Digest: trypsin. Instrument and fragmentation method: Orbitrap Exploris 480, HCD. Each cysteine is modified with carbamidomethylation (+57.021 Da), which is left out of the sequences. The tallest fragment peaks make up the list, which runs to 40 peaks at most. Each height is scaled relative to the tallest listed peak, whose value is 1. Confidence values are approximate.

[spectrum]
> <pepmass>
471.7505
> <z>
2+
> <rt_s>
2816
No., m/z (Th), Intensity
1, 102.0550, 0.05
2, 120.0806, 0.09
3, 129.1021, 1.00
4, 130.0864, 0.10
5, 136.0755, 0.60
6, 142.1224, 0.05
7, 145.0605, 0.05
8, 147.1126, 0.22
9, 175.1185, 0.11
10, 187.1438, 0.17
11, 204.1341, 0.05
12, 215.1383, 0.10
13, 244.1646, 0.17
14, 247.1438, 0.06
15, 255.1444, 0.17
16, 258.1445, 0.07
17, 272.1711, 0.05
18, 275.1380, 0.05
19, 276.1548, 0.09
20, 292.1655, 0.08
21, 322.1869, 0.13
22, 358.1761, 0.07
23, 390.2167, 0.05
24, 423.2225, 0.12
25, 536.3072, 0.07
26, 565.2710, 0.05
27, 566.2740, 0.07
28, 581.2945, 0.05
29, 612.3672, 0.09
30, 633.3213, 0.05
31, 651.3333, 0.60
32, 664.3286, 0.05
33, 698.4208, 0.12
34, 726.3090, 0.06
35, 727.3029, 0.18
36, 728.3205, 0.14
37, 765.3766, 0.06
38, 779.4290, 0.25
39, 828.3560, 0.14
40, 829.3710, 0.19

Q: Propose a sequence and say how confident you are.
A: {"YKDIFEK": "99%"}

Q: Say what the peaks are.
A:
imm(E)	102.0550
imm(F)	120.0806
y1-H2O	129.1021
y1-NH3	130.0864
imm(Y)	136.0755
y1	147.1126
y2-H2O	258.1445
b2-NH3	275.1380
y2	276.1548
b2	292.1655
y6 2+	390.2167
y3	423.2225
y4	536.3072
y5-H2O	633.3213
y5	651.3333
y6	779.4290

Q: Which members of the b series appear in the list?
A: b2.

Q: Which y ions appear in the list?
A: y1, y2, y3, y4, y5 and y6.

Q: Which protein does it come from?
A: Dihydrolipoyllysine-residue succinyltransferase component of 2-oxoglutarate dehydrogenase complex (citM, Q1MAW6, Rhizobium johnstonii), residues 240 to 246 (other genes whose proteins hold it: 11).

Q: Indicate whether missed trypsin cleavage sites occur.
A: 1 skipped, after K2.